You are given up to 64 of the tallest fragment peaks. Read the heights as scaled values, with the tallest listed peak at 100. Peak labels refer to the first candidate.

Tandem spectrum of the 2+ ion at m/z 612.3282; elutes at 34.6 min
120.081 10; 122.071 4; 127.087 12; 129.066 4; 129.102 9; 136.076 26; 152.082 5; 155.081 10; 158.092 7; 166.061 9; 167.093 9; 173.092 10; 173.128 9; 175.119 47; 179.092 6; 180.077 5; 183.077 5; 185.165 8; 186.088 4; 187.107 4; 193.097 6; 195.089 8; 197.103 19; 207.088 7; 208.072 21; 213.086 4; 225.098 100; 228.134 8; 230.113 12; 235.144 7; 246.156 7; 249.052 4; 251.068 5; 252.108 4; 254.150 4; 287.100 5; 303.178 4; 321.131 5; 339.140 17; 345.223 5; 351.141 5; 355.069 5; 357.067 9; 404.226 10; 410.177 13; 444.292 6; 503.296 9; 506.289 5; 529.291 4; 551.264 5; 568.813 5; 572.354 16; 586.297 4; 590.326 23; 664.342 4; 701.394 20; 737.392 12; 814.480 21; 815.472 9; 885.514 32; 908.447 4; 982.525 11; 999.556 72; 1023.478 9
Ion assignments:
ion	m/z
y1-NH3	158.092
y1	175.119
internal-NA	186.088
a2	197.103
b2-H2O	207.088
b2	225.098
internal-QV	228.134
y2	246.156
internal-HN	252.108
b3-H2O	321.131
b3	339.140
y3	345.223
b4	410.177
y4	444.292
y10(2+)	568.813
y5	572.354
y6	701.394
y7	814.480
y8	885.514
y9-NH3	982.525
y9	999.556
Candidate: SHNALEQVVAR (prob. 0.99)
Chemical formula: C51H86N18O17 | Calculated mass: 1222.6418 Da | Mass error: +0.0 ppm | Cleavages seen: 10 of 10 | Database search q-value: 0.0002 | Protein match: glutamine--fructose-6-phosphate transaminase (isomerizing) (PTSG_04045, F2U7M1) | Location: 486-496 | Precursor neutral mass: 1222.642 Da | Order taken from the database: none
Probably mixed in: EADGNFSVTQR (2+), giving y2 303.178, y3 404.226, y4 503.296, y5 590.326, y6 737.392, y9 1023.478

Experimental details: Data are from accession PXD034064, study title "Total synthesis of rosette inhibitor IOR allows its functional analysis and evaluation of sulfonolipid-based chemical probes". enzyme=trypsin.